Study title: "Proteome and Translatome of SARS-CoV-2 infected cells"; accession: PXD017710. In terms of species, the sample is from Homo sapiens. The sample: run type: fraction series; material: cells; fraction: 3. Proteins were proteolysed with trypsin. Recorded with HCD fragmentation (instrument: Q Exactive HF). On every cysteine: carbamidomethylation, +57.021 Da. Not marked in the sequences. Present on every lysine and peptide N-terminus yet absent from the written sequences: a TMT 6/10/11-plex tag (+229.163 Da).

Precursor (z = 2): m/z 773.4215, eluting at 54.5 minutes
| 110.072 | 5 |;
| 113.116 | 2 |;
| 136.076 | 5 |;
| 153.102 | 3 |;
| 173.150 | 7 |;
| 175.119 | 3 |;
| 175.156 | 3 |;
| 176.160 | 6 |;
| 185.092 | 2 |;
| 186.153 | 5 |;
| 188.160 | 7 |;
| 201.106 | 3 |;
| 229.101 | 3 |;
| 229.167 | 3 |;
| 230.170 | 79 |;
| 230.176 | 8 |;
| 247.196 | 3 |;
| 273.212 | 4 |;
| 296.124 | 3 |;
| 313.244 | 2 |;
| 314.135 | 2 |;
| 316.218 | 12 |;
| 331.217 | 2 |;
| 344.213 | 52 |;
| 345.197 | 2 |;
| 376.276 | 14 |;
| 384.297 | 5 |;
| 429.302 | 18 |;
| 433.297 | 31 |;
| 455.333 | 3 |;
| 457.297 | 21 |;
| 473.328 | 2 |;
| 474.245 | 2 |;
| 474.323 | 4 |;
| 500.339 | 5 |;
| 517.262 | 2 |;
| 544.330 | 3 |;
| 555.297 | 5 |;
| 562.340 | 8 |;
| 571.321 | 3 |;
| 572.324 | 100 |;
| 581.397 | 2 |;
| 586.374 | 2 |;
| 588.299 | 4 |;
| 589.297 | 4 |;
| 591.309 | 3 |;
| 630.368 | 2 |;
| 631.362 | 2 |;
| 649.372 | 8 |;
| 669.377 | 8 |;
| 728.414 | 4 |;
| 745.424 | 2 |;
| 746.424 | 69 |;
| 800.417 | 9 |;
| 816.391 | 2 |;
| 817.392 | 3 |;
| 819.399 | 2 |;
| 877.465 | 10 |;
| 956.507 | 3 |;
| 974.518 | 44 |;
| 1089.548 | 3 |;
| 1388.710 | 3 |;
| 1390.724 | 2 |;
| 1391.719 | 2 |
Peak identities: {"376.276": "y1", "433.297": "y2", "562.340": "y3", "649.372": "y4", "746.424": "y5", "877.465": "y6", "974.518": "y7", "1089.548": "y8", "344.213": "b1", "457.297": "b2", "572.324": "b3", "669.377": "b4", "800.417": "b5", "631.362": "y4-H2O", "728.414": "y5-H2O", "956.507": "y7-H2O", "555.297": "b3-NH3", "316.218": "a1", "429.302": "a2", "544.330": "a3", "185.092": "internal PS", "201.106": "internal PM-CO", "229.101": "internal PM", "296.124": "internal PSE-H2O", "314.135": "internal PSE", "230.170": "intact tag"}
Candidate: NLDPMPSEGK
Estimated confidence: 99%
Could also be: none close
Mods: only the fixed ones; Formula: C61[13C]8H114N14[15N]2O21S; Calculated mass: 1544.8274 Da; Precursor error: +0.7 ppm; Explained intensity: 80%; Backbone bonds with an ion: 9 of 9; From protein: Glucose-6-phosphate exchanger SLC37A4 (SLC37A4, O43826); Organism: Homo sapiens; Neutral mass: 1544.828 Da